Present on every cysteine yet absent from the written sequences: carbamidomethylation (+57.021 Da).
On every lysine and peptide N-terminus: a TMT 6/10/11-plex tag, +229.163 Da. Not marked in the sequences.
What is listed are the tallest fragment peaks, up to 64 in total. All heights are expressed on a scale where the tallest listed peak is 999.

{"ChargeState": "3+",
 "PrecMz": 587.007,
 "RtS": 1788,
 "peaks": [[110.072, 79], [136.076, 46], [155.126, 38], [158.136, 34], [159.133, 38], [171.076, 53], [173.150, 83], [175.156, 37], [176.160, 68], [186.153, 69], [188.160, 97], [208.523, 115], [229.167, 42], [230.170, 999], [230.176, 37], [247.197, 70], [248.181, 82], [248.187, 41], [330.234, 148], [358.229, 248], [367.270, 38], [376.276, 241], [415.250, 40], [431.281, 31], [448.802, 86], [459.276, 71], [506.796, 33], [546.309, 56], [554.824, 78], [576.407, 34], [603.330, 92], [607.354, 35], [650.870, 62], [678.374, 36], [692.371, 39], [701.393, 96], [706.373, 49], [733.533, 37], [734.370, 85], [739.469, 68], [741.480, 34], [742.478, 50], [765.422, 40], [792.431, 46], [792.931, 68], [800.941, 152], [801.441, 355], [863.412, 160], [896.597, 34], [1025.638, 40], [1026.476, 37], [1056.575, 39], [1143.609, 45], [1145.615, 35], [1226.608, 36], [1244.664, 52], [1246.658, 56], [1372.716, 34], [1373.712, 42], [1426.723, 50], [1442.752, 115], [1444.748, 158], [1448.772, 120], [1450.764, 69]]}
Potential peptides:
  QTSGMEYKK, 99%
Matched intensity: 49% | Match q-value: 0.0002 | Observed mass: 1757.999 Da
Annotation:
ion	m/z
y1	376.276
y2	733.533
y2²⁺	367.270
y3	896.597
y3²⁺	448.802
y4	1025.638
y6²⁺	607.354
y7²⁺	650.870
y8²⁺	701.393
b1	358.229
b2	459.276
b3	546.309
b4	603.330
b5	734.370
b6	863.412
b7	1026.476
b8²⁺	692.371
a1	330.234
a2	431.281
a5	706.373
immonium Y	136.076
cleaved tag	230.170

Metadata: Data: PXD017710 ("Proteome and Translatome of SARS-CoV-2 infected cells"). Taxon: Homo sapiens. Experimental condition: run type: fraction series; material: cells; fraction: 5. The protease used was trypsin. Spectra were acquired by HCD fragmentation; the instrument was Q Exactive HF.